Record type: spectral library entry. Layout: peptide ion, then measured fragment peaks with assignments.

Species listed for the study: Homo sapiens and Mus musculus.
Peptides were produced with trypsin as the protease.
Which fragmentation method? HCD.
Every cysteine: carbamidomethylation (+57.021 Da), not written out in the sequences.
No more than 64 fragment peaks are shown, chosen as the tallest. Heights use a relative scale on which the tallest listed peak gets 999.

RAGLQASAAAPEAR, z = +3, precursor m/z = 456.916
• 110.071; 117
• 115.087; 100 = int. AA-28
• 129.066; 66 = int. AG
• 129.102; 507
• 130.086; 155
• 131.081; 59 = int. AS-28
• 136.076; 148
• 143.081; 98 = int. AA
• 147.113; 272
• 155.082; 47
• 157.134; 62
• 159.077; 88 = int. AS
• 173.092; 54
• 175.118; 247 = y1
• 212.102; 59
• 227.102; 54 = int. PE
• 236.629; 359 = y4^2
• 244.166; 108
• 246.155; 318 = y2
• 249.662; 67
• 263.657; 213 = b5^2
• 272.147; 77 = y5^2
• 285.166; 98 = b3
• 299.177; 100 = b6^2
• 310.174; 71
• 333.688; 401 = b7-18^2
• 349.203; 153
• 355.210; 126
• 358.187; 77
• 369.209; 160 = b8-18^2
• 369.258; 51
• 369.706; 56
• 370.259; 61
• 375.197; 54 = y3
• 390.543; 49
• 392.720; 64
• 398.250; 343 = b4
• 415.279; 249
• 455.223; 109 = y4-17
• 470.307; 153
• 472.250; 999 = y4
• 526.312; 359 = b5
• 543.287; 388 = y5
• 569.349; 89 = a6
• 573.311; 56
• 583.393; 149
• 597.345; 200 = b6
• 601.308; 147
• 614.323; 625 = y6
• 656.380; 59 = a7
• 666.369; 286 = b7-18
• 670.424; 48
• 683.420; 59
• 684.379; 160 = b7
• 685.362; 421 = y7
• 697.397; 166
• 727.419; 98 = a8
• 755.419; 291 = b8
• 765.374; 75
• 772.389; 209 = y8
• 784.431; 69
• 798.457; 94 = a9
• 826.450; 201 = b9
• 843.429; 114 = y9
P(correct): 99%

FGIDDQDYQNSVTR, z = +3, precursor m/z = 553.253
• 110.071; 99
• 119.081; 59
• 120.081; 432 = F immonium
• 129.102; 190
• 130.086; 98
• 136.076; 999 = Y immonium
• 143.119; 50 = int. GI-28
• 147.112; 236
• 169.097; 75
• 171.113; 72 = int. GI
• 175.119; 181 = y1
• 177.103; 53 = a2
• 197.092; 55
• 197.129; 49
• 201.124; 56 = int. VT
• 205.097; 53 = b2
• 214.119; 81
• 243.108; 96 = int. QN
• 244.089; 56
• 248.161; 87
• 259.139; 54 = y2-17
• 276.166; 134 = y2
• 292.113; 52
• 307.143; 58
• 342.176; 76
• 359.120; 67 = int. DDQ
• 375.234; 123 = y3
• 378.178; 50
• 433.209; 120 = b4
• 444.245; 85
• 446.261; 331
• 462.267; 223 = y4
• 463.260; 86
• 474.150; 54 = int. DDQD
• 488.242; 57
• 489.247; 100
• 529.243; 48
• 548.236; 67 = b5
• 558.298; 75 = y5-18
• 559.288; 85 = y5-17
• 565.262; 53
• 576.310; 592 = y5
• 601.282; 142
• 622.359; 56
• 657.822; 80
• 670.320; 52
• 680.361; 101
• 687.344; 204 = y6-17
• 704.366; 261 = y6
• 706.349; 50
• 713.336; 59
• 722.354; 62
• 751.403; 224
• 773.325; 53
• 774.298; 54 = b7-17
• 778.877; 62
• 779.363; 91
• 791.316; 240 = b7
• 792.333; 61
• 844.423; 48
• 867.430; 64 = y7
• 958.430; 81
• 982.467; 57 = y8
• 1201.551; 68
P(correct): 99%

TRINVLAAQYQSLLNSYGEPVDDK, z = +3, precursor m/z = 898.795
• 120.081; 117
• 129.102; 110 = y1-18
• 136.076; 321 = Y immonium
• 147.113; 129 = y1
• 173.128; 139
• 201.123; 112
• 215.139; 95
• 228.134; 120
• 230.114; 144
• 231.061; 622
• 292.128; 104
• 302.134; 358
• 329.182; 178 = int. QSL
• 330.129; 999 = int. VDD
• 377.166; 148 = y3
• 413.164; 157
• 415.220; 137
• 420.258; 101 = b8^2
• 443.214; 193
• 512.232; 150
• 516.252; 133
• 526.249; 217
• 544.260; 163
• 573.288; 687 = y5
• 584.353; 113 = b5
• 625.319; 240
• 664.363; 138 = b12-18^2
• 664.856; 98 = b12-17^2
• 673.365; 125 = b12^2
• 697.438; 219 = b6
• 717.404; 316
• 759.352; 290 = y7
• 768.475; 285 = b7
• 839.512; 235 = b8
• 889.447; 267
• 910.945; 884
• 922.415; 221 = y8
• 961.467; 432
• 967.568; 513 = b9
• 1007.989; 113
• 1009.446; 240 = y9
• 1016.495; 200
• 1016.991; 519
• 1025.500; 358
• 1075.040; 279
• 1106.464; 116 = y10-17
• 1116.554; 95
• 1119.540; 348
• 1123.492; 440 = y10
• 1125.561; 548
• 1130.629; 186 = b10
• 1182.100; 100
• 1182.599; 182
• 1218.598; 108
• 1219.578; 132
• 1236.575; 276 = y11
• 1258.695; 122 = b11
• 1305.646; 270
• 1434.697; 208
• 1436.688; 237 = y13
• 1458.804; 109 = b13
• 1505.721; 253
• 1652.794; 110
• 1820.894; 350
P(correct): 99%